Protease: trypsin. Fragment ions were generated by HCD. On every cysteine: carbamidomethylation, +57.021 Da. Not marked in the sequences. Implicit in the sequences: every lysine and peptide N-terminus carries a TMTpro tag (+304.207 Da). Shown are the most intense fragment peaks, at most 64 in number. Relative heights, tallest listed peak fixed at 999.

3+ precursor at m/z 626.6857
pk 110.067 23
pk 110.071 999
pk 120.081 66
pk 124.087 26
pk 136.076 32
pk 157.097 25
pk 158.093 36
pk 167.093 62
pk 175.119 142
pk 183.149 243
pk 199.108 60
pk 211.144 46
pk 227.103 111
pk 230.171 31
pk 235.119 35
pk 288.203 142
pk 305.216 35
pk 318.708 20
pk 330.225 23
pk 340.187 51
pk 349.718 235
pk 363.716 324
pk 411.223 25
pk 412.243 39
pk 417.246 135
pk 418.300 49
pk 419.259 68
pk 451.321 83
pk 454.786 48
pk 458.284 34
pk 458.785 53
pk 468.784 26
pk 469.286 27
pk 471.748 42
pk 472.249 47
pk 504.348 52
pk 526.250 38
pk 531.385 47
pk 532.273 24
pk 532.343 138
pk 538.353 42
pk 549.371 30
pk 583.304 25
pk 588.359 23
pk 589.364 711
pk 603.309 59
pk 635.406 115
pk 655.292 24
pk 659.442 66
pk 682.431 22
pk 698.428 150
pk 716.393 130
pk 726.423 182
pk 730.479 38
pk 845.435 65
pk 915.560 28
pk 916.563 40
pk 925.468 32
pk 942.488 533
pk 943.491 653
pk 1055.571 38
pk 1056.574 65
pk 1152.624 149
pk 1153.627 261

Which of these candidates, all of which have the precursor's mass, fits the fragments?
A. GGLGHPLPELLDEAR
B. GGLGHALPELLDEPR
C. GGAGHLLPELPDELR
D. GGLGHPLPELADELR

Answer: D
Matched b and y ion counts: 15 for A, 7 for B, 5 for C and 18 for D.

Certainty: 99%
Annotated peaks:
immonium H 110.071
y1-NH3 158.093
y1 175.119
int(PL-CO) 183.149
int(PE-CO) 199.108
int(PL) 211.144
int(PE) 227.103
int(HP) 235.119
y2 288.203
tag ion 305.216
int(LPE) 340.187
b5²⁺ 363.716
int(PELA) 411.223
b6²⁺ 412.243
y3 417.246
b2 419.259
b7²⁺ 468.784
b7²⁺ 13C 469.286
y8²⁺ 471.748
y8²⁺ 13C 472.249
a3 504.348
int(PELAD) 526.250
y4 532.273
b3 532.343
b4 589.364
y5 603.309
int(PELADE) 655.292
a5 698.428
y6 716.393
b5 726.423
y7 845.435
y8-NH3 925.468
y8 942.488
y9 1055.571
y10 1152.624